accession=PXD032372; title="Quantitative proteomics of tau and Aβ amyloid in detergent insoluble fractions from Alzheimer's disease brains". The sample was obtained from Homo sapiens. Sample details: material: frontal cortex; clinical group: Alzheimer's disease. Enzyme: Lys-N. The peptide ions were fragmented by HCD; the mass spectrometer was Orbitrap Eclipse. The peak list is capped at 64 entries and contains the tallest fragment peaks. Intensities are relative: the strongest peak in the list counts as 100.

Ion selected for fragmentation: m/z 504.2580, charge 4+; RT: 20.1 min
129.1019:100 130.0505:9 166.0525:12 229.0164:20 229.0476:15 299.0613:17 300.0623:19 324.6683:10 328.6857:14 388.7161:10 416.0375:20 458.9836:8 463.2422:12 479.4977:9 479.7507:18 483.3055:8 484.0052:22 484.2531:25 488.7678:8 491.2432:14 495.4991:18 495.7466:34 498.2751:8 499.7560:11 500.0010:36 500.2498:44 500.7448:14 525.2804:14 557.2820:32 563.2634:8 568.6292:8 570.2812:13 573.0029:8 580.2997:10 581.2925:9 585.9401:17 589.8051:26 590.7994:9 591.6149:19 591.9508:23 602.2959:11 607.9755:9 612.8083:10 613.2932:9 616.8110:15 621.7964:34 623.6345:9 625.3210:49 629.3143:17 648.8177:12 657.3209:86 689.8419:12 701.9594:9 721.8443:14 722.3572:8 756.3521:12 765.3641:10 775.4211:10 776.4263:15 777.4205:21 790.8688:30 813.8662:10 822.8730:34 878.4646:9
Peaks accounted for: 166.0525 [y1]; 500.7448 [y7²⁺]; 557.2820 [y8²⁺]; 621.7964 [y9²⁺]; 657.3209 [y10²⁺]; 721.8443 [y11²⁺]; 765.3641 [y12²⁺]; 822.8730 [y13²⁺]; 591.6149 [y14³⁺]; 629.3143 [y15³⁺]; 525.2804 [y8-CH4SO²⁺]; 589.8051 [y9-CH4SO²⁺]; 612.8083 [y9-H2O²⁺]; 613.2932 [y9-NH3²⁺]; 625.3210 [y10-CH4SO²⁺]; 648.8177 [y10-NH3²⁺]; 689.8419 [y11-CH4SO²⁺]; 756.3521 [y12-H2O²⁺]; 790.8688 [y13-CH4SO²⁺]; 813.8662 [y13-H2O²⁺]; 499.7560 [precursor-H2O⁴⁺]; 500.0010 [precursor-NH3⁴⁺]; 500.2498 [precursor-NH3⁴⁺ 13C]; 591.9508 [y14³⁺ 13C]
ID: KLKDSEAELQRRHEQM[+15.9949]
Certainty: 99%
Modifications: oxidation on M16
Elemental formula: C82H140N28O29S
Monoisotopic mass: 2013.0062 Da
Precursor error: -1.6 ppm
Residues whose order the peaks leave open: Q10-Q15